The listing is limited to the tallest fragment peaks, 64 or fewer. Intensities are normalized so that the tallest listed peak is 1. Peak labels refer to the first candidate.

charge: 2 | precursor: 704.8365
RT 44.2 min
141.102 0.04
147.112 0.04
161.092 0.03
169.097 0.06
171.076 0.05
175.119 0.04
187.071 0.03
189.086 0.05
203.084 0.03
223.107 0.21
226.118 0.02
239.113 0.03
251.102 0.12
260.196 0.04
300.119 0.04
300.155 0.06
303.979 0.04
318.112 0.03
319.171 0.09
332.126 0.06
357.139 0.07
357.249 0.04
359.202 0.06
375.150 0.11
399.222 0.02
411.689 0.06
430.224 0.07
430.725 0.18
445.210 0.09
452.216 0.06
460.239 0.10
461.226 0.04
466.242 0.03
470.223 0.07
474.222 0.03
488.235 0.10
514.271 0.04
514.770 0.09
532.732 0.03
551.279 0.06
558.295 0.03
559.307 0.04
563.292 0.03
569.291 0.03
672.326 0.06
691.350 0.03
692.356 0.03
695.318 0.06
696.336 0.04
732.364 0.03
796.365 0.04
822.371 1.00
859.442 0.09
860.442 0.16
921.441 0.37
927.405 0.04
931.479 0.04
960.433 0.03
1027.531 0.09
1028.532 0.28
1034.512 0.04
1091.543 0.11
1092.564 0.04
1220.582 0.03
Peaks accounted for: 175.12 y1 +R, 319.17 y3 +GS, 822.37 y7, 411.69 y7++, 921.44 y8 +V, 461.23 y8++, 1091.54 y10 +GI, 1220.58 y11 +E, 189.09 b2 +ST, 375.15 b4 +EG, 488.24 b5 +I, 452.22 y8-H2O++, 171.08 b2-H2O, 300.12 b3-H2O, 357.14 b4-H2O, 470.22 b5-H2O, 569.29 b6-H2O, 161.09 a2, 460.24 a5, 187.07 int. EG, 226.12 int. PQ, 300.16 int. EGI, 399.22 int. EGIV
Suggested sequence: STEGIVPQYDGSR
Conf.: 99%
Close rivals: none
Elemental formula: C59H93N17O23 | Theoretical neutral mass: 1407.6630 Da | Share of listed intensity explained: 50% | Backbone bonds with an ion: 7 of 12 | Taxon: Bos taurus | Neutral mass: 1407.658 Da | Residues the ladder does not order: S1-T2, P7-D10, G11-S12
Another precursor seems to contribute: SYEPAPAQGFPSR [z=2] - 251.10 b2, 359.20 y3, 563.29 y5, 691.35 y6, 859.44 y8, 1027.53 y10

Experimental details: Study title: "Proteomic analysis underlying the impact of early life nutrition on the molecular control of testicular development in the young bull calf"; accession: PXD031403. Sample: Bos taurus. Sample conditions: material: testes parenchyma. The sample was digested using trypsin. Instrument and fragmentation method: Q Exactive, HCD.